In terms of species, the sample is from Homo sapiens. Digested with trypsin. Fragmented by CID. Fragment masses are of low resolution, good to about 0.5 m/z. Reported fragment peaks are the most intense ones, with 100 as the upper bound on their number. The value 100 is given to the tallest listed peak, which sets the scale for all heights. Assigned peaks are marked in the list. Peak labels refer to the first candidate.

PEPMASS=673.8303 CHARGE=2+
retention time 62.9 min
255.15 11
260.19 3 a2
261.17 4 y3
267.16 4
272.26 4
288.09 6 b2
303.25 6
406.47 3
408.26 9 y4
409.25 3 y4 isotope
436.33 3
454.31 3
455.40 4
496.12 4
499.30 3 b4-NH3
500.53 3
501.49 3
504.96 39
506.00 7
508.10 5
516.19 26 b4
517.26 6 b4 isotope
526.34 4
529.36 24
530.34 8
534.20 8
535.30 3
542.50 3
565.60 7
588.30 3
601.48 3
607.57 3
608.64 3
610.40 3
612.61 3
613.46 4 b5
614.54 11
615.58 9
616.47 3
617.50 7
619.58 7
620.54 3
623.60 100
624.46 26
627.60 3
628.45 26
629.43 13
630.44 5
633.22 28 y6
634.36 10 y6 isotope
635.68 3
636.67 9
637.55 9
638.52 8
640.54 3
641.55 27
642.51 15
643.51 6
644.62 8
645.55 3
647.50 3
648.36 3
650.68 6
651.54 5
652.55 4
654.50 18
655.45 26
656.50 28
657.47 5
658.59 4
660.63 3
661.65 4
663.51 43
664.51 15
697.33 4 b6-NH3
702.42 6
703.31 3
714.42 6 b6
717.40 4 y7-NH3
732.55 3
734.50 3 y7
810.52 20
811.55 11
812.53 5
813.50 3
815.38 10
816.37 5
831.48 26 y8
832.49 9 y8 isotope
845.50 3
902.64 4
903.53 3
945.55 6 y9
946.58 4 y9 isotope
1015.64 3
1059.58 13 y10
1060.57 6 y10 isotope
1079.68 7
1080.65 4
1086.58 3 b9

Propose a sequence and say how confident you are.
LC[Propionamide]NNPTPQFGGK (strong, 90%)

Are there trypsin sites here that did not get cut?
Missed cleavages: none.

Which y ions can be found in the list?
y3, y4, y6, y7, y8, y9 and y10.

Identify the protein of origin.
Thrombospondin-1 (THBS1, P07996), residues 518 to 529.

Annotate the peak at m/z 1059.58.
The peak at m/z 1059.58 is assigned to y10, which represents the last 10 residues (NNPTPQFGGK), charge 1+.